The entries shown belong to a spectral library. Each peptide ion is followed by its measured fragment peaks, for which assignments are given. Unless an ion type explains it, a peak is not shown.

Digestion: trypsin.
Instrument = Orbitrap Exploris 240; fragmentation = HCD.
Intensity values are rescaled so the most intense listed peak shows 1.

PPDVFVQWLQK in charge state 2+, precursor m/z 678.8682
(147.113,0.520) = y1
(159.092,0.912) = imm(W)
(167.118,0.158) = a2
(185.092,0.198) = int. PD-CO
(213.088,0.522) = int. PD
(242.150,0.141) = int. LQ
(257.162,0.500) = y2-H2O
(258.144,0.733) = y2-NH3
(275.171,0.595) = y2
(310.140,0.377) = b3
(312.157,0.308) = int. PDV
(381.212,0.135) = a4
(388.255,0.337) = y3
(409.209,0.375) = b4
(459.225,0.154) = int. PDVF
(556.276,0.349) = b5
(574.332,0.370) = y4
(630.342,0.309) = y10²⁺
(655.347,0.502) = b6
(670.356,0.311) = prec-NH3²⁺
(685.365,0.205) = y5-NH3
(702.395,0.344) = y5
(783.405,1.000) = b7
(801.463,0.303) = y6
(948.540,0.680) = y7
(951.472,0.124) = b8-H2O
(952.465,0.162) = b8-NH3
(969.484,0.731) = b8
(1047.592,0.338) = y8
(1054.568,0.177) = a9
(1082.565,0.340) = b9
(1162.609,0.497) = y9
(1210.633,0.185) = b10
(1259.665,0.635) = y10
Conf.: 0.99

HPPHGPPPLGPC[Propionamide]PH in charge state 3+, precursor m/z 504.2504
(235.119,0.746) = b2
(253.129,0.385) = y2
(263.630,0.548) = b5²⁺
(312.155,1.000) = b6²⁺
(360.681,0.395) = b7²⁺
(526.251,0.678) = b5
(581.253,0.547) = y5
(694.333,0.353) = y6
(791.382,0.583) = y7
(888.447,0.472) = y8
Conf.: 0.99